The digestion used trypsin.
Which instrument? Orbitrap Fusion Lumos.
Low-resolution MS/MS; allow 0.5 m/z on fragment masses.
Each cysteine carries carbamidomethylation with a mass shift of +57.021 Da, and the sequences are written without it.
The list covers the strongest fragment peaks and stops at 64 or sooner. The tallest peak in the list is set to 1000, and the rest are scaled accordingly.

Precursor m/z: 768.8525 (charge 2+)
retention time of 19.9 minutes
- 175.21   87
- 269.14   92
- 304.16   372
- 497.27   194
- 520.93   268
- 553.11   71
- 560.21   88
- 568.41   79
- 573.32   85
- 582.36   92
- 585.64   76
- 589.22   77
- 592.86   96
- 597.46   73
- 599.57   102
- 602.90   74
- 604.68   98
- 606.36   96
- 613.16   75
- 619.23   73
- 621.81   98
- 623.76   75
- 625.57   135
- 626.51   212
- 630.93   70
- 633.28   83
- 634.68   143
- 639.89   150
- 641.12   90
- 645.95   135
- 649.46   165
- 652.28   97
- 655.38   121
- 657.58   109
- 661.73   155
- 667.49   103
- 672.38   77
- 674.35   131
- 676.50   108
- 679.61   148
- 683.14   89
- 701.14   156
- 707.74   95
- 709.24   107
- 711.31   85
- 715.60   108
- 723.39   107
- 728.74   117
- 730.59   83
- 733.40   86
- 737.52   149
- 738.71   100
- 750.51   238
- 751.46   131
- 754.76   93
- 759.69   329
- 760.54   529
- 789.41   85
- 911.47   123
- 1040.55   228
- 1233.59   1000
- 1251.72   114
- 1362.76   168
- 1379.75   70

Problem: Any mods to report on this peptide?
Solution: No, nothing to report.

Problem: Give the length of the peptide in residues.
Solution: Peptide length = 13 residues.

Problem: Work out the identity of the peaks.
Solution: 175.21: y1 +R; 304.16: y2 +E; 911.47: y8; 1040.55: y9 +E; 520.93: y9^2; 269.14: b2 +HM; 497.27: b4 +LD; 1233.59: b11; 1362.76: b12 +E; 655.38: a6; 759.69: prec-18^2

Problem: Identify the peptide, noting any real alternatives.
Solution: HMLDEGHAARDER (confidence 99%)

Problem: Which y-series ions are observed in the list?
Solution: y1, y2, y8 and y9.

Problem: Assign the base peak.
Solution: The signal at m/z 1233.59 is annotated b11: the first 11 residues (HMLDEGHAARD), charge 1+.